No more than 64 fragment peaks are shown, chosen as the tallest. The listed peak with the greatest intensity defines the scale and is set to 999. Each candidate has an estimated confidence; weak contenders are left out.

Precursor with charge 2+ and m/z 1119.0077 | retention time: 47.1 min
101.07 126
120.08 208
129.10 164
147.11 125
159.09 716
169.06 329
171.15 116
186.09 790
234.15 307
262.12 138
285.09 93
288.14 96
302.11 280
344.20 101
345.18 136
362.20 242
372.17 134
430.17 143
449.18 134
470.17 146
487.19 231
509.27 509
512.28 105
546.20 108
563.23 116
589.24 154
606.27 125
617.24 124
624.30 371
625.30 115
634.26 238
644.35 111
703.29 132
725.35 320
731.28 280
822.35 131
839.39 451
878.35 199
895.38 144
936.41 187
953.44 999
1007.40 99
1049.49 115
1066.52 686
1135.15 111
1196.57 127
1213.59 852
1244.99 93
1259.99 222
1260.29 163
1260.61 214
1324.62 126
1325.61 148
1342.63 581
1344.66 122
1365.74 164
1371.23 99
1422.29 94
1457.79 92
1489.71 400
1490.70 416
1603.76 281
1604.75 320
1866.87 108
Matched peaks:
immonium Q	101.07
immonium F	120.08
y1-H2O	129.10
y1	147.11
immonium W	159.09
b2-NH3	169.06
b2	186.09
y2	234.15
int FN	262.12
int WD	302.11
y3-H2O	344.20
y3-NH3	345.18
y3	362.20
b3	372.17
int QWD	430.17
int WDF	449.18
b4-NH3	470.17
b4	487.19
y4	509.27
int WDFN	563.23
b5-NH3	617.24
y5	624.30
b5	634.26
y6	725.35
b6-NH3	731.28
y7	839.39
b7-NH3	878.35
b7	895.38
y8-NH3	936.41
y8	953.44
b8-NH3	1007.40
y9-NH3	1049.49
y9	1066.52
y10-NH3	1196.57
y10	1213.59
y11-H2O	1324.62
y11-NH3	1325.61
y11	1342.63
y12	1489.71
y13	1603.76
Proposed sequence: GQWDFNFEFLNNTDFQSK
Confidence: 0.99
Formula: C103H137N25O32
Calculated monoisotopic mass: 2235.9861 Da
Precursor error: +6.6 ppm
Bonds covered: 16 of 17
Protein match: Porin (DVU_0799, Q72DY0)
Location: 30-47
Residues the ladder does not order: G1-Q2

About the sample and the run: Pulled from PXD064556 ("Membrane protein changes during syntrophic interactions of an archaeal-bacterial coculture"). Species listed for the study: Nitratidesulfovibrio vulgaris str. Hildenborough and Methanococcus maripaludis S2. The sample: material: whole cells; medium: CCMA medium, anaerobic, 37 °C; time: stationary phase. The peptides come from proteins digested with trypsin. MS/MS on Orbitrap Exploris 480, fragmentation by HCD.